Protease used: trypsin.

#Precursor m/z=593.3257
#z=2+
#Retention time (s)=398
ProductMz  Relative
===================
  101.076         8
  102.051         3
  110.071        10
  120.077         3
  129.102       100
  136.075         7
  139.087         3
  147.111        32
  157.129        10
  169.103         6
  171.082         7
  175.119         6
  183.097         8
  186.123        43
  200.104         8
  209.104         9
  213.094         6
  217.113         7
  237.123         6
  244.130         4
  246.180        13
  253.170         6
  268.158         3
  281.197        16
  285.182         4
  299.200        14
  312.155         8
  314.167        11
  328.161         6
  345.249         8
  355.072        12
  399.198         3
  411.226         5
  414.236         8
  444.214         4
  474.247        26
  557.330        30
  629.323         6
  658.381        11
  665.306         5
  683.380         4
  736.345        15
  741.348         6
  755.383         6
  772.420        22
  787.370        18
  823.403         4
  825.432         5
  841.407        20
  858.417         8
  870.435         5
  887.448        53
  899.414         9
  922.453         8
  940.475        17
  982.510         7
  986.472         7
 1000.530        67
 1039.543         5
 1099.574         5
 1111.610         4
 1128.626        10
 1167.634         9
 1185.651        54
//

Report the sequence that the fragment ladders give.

Given a precursor m/z of 593.3257 and a charge of 2+, the neutral mass equals 1184.637 Da.

For the y series, read from the C-terminus and start from water plus a proton (19.018):
y1 147.111: +128.093 = K
y2 246.180: +99.069 = V
y3 345.249: +99.069 = V
y5 557.330: +212.081 = a gap that may be D + P (this step gives no order)
y6 658.381: +101.051 = T
y7 772.420: +114.039 = N
y8 887.448: +115.028 = D
y9 1000.530: +113.082 = L/I
y10 1128.626: +128.096 = K
Delta mass, final y ion to intact peptide (MH+): 57.02 = G

b ions, from the N-terminus, starting at a proton (1.007):
b2 186.123: +185.116 = a gap that may be G + K (this step gives no order)
b4 414.236: +228.113 = a gap that may be D + L/I, or E + V, or M + P (this step gives no order)
b6 629.323: +215.087 = a gap that may be N + T, or Q + S (this step gives no order)
b8 841.407: +212.084 = a gap that may be D + P (this step gives no order)
b9 940.475: +99.068 = V
b10 1039.543: +99.068 = V
End of the b ladder to MH+ - H2O: 128.09 = K

That gives GKLDNT<212.084>VVK; these steps do not settle the rest. Read L as L or I.

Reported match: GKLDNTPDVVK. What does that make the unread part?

The gap of 212.084 is PD, calculated 212.080.
Total: 1184.640 Da calculated, 1184.637 Da from the precursor.

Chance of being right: 0.99
Interpreted peaks: 129.102 -> y1-H2O, 147.111 -> y1, 186.123 -> b2, 246.180 -> y2, 281.197 -> b3-H2O, 312.155 -> int(PDV), 345.249 -> y3, 411.226 -> int(PDVV), 414.236 -> b4, 557.330 -> y5, 629.323 -> b6, 658.381 -> y6, 772.420 -> y7, 841.407 -> b8, 887.448 -> y8, 940.475 -> b9, 1000.530 -> y9, 1039.543 -> b10, 1128.626 -> y10, 1185.651 -> p